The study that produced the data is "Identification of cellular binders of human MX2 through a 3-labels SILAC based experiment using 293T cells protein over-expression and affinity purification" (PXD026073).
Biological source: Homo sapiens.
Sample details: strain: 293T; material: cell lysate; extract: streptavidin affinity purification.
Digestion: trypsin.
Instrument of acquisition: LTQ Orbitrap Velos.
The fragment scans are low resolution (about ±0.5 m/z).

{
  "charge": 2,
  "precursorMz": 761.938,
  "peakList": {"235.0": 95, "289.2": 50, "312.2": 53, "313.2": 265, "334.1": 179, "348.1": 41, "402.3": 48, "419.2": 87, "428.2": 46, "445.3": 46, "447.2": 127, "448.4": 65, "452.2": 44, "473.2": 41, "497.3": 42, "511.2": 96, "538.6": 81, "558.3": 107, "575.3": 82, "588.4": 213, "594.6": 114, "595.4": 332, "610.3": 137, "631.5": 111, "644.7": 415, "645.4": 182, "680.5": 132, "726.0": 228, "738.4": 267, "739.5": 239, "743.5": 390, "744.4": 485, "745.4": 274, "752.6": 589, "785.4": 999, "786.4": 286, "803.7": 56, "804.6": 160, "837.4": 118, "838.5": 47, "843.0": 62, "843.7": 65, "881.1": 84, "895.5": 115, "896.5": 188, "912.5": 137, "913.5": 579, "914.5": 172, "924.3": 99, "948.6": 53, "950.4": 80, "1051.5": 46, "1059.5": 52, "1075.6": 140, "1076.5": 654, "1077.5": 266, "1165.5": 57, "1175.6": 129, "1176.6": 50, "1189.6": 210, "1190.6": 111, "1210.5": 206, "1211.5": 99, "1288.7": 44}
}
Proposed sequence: YAVLYQPLFDK(+4)R(+6) (very high)
Monoisotopic mass: 1521.8589 Da; Species: Homo sapiens
Fragment assignments: 313.2 (y(2)); 428.2 (y(3)); 575.3 (y(4)); 785.4 (y(6)); 913.5 (y(7)); 1076.5 (y(8)); 1189.6 (y(9)); 595.4 (y(9)(2+)); 1288.7 (y(10)); 644.7 (y(10)(2+)); 680.5 (y(11)(2+)); 235.0 (b(2)); 334.1 (b(3)); 447.2 (b(4)); 610.3 (b(5)); 738.4 (b(6)); 948.6 (b(8)); 1210.5 (b(10)); 558.3 (y(4)-NH3); 895.5 (y(7)-H2O); 896.5 (y(7)-NH3); 1059.5 (y(8)-NH3); 419.2 (a(4)); 752.6 (precursor-H2O(2+)); 786.4 (y(6) M+1); 914.5 (y(7) M+1); 1190.6 (y(9) M+1); 1211.5 (b(10) M+1)